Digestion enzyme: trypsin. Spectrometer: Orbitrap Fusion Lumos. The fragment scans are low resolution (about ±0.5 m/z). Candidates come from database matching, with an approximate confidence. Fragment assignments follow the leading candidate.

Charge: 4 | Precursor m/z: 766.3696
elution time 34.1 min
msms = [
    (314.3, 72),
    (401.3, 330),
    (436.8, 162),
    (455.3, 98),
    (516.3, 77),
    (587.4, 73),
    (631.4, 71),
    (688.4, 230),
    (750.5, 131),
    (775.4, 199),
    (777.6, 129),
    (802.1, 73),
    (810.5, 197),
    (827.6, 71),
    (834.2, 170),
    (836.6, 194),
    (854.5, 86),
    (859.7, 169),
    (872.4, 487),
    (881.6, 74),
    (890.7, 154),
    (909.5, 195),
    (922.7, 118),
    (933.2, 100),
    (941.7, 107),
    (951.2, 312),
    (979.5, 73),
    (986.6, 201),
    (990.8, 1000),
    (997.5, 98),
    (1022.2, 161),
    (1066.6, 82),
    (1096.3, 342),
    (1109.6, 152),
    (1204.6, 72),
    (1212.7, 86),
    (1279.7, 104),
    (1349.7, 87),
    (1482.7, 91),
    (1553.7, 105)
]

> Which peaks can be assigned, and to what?
y3 +PER = 401.3 | y4 +D = 516.3 | y5 +A = 587.4 | y6 +T = 688.4 | y7 +S = 775.4 | y8 +P = 872.4 | y8 2+ = 436.8 | y9 +N = 986.6 | b3 +SLI = 314.3 | b11 = 1212.7 | b12 +H = 1349.7 | b15 2+ +GPV = 802.1 | b16 2+ +D = 859.7 | b17 2+ +F = 933.2 | b20 2+ +DPN = 1096.3 | y8-H2O = 854.5 | y18 2+ or b18 2+ = 990.8 | y10-NH3 or y20-H2O 2+ = 1066.6

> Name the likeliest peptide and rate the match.
* SLILAYDHGLEHGPVDFDPNPSTADPER (99%)

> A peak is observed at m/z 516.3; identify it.
The signal at m/z 516.3 corresponds to y4, namely the last 4 residues (DPER), charge 1+.

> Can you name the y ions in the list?
y3, y4, y5, y6, y7, y8 and y9.

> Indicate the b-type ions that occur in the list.
b3, b11, b12, b15, b16, b17 and b20.

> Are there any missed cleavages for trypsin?
Missed cleavages: none.